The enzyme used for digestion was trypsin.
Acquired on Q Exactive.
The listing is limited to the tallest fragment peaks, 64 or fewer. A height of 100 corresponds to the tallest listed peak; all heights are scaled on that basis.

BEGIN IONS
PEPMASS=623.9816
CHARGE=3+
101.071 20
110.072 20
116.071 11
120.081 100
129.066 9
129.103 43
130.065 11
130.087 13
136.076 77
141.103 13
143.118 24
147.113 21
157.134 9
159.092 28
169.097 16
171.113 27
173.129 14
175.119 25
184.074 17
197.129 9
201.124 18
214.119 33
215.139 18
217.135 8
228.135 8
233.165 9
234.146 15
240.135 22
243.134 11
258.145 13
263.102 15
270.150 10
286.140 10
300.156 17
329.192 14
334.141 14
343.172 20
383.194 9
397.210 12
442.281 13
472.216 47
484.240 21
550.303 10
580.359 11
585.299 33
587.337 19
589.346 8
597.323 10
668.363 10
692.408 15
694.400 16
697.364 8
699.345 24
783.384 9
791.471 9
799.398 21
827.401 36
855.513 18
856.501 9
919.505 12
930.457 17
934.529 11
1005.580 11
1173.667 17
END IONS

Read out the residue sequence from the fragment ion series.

The precursor at m/z 623.9816, charge 3+, has a neutral mass of 1868.923 Da.

y ladder (C-terminus first), start = water + proton (19.018):
y1 147.113: +128.095 = K
y2 234.146: +87.033 = S
y3 397.210: +163.064 = Y
y4 484.240: +87.030 = S
y5 597.323: +113.083 = L/I
y6 668.363: +71.040 = A
y7 783.384: +115.021 = D
y8 930.457: +147.073 = F
Between the last y ion and the whole peptide (MH+): 939.47 = an unassigned stretch

b ladder from the N-terminus, baseline proton = 1.007:
b 343.172: +342.165 = perhaps R + W (order unknown)
b 472.216: +129.044 = E
b 585.299: +113.083 = L/I
b 699.345: +114.046 = N
b 827.401: +128.056 = Q

Across the two ladders, b 827.401 to the complement of y 930.457: 113.08 = L/I

The steps fix (342.165 Da)ELNQLFDALSYSK, where a mass stands for residues that they leave open. L = Leu or Ile.

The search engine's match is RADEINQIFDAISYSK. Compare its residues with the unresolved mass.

RAD weighs 342.165, for the gap of 342.165.
The peptide's calculated mass is 1868.927 Da.

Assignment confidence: almost certain
Annotated peaks: y1 +K at 147.113 | y2 +S at 234.146 | y3 +Y at 397.210 | y4 +S at 484.240 | y5 +I at 597.323 | y6 +A at 668.363 | y7 +D at 783.384 | y8 +F at 930.457 | b3 +RAD at 343.172 | b4 +E at 472.216 | b5 +I at 585.299 | b6 +N at 699.345 | b7 +Q at 827.401 | y1-H2O at 129.103 | y1-NH3 at 130.087 | y7-H2O²⁺ at 383.194 | int DAI at 300.156 | int FDA at 334.141 | immonium Q at 101.071 | immonium F at 120.081 | immonium Y at 136.076